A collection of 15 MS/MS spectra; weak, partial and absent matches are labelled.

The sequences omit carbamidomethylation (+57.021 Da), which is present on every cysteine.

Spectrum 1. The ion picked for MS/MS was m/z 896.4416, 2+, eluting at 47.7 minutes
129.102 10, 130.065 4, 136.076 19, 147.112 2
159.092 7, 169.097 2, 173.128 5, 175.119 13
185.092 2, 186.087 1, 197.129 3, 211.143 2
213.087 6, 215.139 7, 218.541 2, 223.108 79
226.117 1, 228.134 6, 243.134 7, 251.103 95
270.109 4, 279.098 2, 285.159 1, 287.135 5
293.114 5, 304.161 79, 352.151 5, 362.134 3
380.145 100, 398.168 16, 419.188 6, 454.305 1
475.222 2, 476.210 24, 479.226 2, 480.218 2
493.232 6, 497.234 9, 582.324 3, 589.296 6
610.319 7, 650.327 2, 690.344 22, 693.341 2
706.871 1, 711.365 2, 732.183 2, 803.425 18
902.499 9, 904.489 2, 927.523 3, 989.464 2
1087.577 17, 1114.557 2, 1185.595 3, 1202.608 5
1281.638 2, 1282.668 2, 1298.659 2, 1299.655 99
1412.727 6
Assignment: no reliable match

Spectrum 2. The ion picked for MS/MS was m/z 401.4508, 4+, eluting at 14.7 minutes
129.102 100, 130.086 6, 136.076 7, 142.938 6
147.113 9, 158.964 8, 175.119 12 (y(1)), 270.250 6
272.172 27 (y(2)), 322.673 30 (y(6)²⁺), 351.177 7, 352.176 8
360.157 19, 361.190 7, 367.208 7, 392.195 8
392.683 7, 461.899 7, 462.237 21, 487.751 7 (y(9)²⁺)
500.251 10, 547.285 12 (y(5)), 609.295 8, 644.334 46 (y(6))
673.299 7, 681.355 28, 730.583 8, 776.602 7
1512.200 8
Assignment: SNQNGKDSKPSSTPR (prob. 0.90)
Residues whose order the peaks leave open: S1-K6, D7-K9, S11-T13

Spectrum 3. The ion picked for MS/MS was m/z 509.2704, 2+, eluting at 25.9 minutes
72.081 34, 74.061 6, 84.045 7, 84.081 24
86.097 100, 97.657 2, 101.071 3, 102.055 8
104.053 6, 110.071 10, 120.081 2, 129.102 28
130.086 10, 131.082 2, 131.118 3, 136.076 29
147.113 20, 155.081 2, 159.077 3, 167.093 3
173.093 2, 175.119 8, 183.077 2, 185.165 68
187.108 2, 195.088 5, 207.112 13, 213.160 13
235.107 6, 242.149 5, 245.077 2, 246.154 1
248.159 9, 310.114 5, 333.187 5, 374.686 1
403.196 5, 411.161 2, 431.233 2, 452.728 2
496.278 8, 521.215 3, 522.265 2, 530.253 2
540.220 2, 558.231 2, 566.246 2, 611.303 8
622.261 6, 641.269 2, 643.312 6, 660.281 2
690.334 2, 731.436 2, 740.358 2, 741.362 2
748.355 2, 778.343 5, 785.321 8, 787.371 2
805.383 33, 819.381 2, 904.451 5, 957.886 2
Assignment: no peptide assigned

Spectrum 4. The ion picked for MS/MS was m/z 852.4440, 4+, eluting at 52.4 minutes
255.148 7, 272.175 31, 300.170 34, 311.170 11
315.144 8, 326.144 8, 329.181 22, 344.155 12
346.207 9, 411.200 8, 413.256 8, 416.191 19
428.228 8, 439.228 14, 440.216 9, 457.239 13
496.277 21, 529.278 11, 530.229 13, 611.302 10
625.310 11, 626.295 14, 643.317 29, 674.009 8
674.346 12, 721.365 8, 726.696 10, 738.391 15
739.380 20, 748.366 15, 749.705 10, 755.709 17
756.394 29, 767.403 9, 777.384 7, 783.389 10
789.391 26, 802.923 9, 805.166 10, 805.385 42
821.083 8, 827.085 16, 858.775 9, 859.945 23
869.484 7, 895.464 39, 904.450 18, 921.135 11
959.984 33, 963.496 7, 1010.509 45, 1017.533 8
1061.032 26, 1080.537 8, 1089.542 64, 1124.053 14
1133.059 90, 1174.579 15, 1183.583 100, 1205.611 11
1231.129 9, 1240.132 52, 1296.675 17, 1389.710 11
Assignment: unassigned

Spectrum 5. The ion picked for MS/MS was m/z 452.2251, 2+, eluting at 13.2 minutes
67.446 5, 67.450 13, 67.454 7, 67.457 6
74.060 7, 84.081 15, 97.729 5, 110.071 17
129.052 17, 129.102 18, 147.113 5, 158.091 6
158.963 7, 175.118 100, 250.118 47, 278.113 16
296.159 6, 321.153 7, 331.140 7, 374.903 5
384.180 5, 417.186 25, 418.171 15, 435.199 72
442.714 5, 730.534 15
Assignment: no peptide assigned

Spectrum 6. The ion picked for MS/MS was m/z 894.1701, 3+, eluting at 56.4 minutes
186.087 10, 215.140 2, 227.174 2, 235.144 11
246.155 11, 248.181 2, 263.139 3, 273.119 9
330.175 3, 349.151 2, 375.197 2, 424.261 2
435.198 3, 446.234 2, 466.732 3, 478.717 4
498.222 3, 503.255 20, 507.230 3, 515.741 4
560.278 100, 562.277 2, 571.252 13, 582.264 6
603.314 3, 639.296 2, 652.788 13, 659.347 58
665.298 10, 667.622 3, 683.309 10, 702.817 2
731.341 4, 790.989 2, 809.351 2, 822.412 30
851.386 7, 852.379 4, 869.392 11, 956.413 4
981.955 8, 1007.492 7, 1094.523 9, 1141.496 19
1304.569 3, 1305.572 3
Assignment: unknown

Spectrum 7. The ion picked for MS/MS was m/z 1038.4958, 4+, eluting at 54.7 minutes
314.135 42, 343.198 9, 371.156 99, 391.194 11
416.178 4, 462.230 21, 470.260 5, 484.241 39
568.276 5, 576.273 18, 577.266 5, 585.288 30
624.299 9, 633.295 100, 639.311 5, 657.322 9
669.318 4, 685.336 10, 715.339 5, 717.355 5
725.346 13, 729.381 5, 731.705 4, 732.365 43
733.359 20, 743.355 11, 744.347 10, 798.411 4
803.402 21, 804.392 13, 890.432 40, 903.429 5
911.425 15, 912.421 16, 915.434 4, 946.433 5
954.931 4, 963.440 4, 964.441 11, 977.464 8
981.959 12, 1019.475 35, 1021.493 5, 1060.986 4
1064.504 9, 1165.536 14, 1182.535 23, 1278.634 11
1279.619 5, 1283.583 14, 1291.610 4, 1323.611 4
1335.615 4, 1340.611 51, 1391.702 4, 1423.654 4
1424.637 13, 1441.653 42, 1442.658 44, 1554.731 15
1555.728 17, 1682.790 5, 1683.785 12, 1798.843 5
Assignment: no confident match

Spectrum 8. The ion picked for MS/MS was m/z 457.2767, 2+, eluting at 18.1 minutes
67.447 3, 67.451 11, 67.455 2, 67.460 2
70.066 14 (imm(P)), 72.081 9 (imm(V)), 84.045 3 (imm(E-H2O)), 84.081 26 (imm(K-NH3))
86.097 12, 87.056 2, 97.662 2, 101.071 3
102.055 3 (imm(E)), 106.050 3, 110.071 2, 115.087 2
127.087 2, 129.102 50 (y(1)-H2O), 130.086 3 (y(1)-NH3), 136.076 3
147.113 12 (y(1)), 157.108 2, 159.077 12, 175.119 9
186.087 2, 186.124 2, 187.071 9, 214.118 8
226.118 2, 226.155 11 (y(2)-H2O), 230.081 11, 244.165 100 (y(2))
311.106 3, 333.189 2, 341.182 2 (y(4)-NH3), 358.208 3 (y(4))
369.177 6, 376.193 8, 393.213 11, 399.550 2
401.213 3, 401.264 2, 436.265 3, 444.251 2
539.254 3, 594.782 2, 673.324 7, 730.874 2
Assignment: KVAKEGGPK (prob. 0.45)

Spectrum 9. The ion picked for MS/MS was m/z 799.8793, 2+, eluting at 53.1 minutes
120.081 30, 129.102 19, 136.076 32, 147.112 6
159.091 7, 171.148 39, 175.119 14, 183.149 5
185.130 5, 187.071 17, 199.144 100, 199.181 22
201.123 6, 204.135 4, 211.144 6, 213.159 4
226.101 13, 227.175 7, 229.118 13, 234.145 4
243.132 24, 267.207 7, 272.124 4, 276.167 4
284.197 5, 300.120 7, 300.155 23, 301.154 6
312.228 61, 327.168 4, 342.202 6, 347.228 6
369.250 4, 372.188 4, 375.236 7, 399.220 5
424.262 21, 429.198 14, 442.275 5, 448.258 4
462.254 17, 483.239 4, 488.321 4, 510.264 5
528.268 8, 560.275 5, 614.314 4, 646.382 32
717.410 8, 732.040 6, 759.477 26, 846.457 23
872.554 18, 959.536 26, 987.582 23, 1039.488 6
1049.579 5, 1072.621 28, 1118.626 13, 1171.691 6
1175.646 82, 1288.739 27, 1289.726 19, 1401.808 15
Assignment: none found

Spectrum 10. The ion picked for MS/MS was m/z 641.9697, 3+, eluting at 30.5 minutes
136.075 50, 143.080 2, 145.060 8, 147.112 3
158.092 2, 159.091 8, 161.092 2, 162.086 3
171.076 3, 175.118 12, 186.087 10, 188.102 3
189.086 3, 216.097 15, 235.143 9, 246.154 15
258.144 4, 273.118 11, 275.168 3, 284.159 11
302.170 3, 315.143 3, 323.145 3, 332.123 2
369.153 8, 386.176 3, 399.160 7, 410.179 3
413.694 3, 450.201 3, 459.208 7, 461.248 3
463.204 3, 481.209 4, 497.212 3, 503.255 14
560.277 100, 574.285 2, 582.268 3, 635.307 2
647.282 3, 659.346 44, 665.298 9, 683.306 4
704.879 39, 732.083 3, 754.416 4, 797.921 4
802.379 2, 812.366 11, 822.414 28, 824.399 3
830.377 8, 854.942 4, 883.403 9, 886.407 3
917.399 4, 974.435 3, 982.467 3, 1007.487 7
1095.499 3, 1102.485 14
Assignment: none found

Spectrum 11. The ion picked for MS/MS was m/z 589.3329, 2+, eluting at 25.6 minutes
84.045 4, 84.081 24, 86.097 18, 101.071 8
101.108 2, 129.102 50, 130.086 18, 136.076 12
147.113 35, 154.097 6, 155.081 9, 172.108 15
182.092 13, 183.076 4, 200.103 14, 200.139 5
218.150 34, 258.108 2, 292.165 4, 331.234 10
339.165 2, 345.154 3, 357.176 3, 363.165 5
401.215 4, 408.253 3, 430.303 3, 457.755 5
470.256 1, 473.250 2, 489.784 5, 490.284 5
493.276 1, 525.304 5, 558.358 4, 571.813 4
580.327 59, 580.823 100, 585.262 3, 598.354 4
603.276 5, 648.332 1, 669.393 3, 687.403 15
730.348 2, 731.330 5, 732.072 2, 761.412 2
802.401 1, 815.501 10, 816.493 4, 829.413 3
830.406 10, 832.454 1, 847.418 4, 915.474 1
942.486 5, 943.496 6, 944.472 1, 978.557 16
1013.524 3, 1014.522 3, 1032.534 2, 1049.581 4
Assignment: no peptide assigned

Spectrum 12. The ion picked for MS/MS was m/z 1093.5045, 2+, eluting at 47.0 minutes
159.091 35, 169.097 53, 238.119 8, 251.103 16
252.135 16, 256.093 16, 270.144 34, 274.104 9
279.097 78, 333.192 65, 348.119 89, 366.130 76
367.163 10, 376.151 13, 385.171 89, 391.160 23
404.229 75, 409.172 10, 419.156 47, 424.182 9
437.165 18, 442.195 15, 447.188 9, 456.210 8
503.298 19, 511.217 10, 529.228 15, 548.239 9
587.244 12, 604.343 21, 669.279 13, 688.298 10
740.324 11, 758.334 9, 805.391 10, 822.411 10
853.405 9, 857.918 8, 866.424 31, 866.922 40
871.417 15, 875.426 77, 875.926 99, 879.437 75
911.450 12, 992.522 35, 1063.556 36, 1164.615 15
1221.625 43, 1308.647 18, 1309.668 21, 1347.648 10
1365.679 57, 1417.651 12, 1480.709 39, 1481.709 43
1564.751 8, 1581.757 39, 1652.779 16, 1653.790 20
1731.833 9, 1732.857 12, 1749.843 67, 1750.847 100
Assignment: no reliable match

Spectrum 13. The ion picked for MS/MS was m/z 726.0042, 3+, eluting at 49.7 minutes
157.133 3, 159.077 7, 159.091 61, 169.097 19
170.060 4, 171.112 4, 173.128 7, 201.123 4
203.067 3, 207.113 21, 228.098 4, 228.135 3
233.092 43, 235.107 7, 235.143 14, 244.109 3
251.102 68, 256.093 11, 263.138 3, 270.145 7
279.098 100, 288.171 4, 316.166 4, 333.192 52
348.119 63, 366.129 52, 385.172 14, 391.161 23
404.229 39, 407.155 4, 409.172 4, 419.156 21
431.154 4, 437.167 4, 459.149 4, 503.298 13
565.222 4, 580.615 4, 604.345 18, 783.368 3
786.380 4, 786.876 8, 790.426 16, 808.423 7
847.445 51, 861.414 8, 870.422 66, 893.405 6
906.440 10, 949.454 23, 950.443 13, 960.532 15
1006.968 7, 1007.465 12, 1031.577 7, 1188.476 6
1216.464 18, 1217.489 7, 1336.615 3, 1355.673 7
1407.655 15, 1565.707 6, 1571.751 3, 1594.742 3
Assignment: unidentified

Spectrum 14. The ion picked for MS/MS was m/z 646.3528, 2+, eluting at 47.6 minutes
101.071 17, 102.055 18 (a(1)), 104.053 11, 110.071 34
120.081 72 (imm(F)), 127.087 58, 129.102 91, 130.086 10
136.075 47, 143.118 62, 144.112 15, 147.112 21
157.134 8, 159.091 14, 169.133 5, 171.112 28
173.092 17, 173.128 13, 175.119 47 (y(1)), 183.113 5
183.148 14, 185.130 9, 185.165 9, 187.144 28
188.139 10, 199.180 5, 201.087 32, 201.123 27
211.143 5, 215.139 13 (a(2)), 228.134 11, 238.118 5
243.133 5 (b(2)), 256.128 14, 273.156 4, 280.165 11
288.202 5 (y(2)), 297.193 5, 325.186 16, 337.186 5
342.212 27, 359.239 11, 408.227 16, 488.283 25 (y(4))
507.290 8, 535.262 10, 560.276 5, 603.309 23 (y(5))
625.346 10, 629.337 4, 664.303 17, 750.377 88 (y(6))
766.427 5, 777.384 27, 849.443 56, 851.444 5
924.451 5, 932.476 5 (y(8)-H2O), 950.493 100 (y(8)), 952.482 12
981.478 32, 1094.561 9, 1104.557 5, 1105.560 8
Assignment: ELVVTFDAELR (prob. 0.75); else ELVTVFDAELR (prob. 0.05)

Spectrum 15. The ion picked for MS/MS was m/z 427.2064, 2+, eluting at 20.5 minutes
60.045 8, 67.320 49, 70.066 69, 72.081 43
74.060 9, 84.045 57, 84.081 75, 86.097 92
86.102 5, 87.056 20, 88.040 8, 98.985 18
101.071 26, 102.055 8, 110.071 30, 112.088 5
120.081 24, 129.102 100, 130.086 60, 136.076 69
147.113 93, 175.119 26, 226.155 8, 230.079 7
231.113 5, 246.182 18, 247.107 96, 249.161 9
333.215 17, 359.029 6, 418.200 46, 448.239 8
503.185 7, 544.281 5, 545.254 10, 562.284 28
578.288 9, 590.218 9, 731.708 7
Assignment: no reliable match

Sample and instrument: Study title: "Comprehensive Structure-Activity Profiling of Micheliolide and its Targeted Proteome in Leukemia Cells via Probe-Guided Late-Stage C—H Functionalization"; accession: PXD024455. This sample is of Homo sapiens origin. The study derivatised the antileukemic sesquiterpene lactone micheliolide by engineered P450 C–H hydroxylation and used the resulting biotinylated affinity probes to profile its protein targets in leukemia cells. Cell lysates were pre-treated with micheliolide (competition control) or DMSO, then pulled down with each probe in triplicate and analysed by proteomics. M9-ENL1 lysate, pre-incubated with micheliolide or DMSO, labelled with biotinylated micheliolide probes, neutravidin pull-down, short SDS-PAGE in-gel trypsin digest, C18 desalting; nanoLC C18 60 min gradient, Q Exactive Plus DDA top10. Sample conditions: strain: M9-ENL1; material: cell lysate; extract: neutravidin pull-down with biotinylated micheliolide probe. The sample was digested using trypsin. The spectra come from Q Exactive Plus, and fragmentation was by HCD.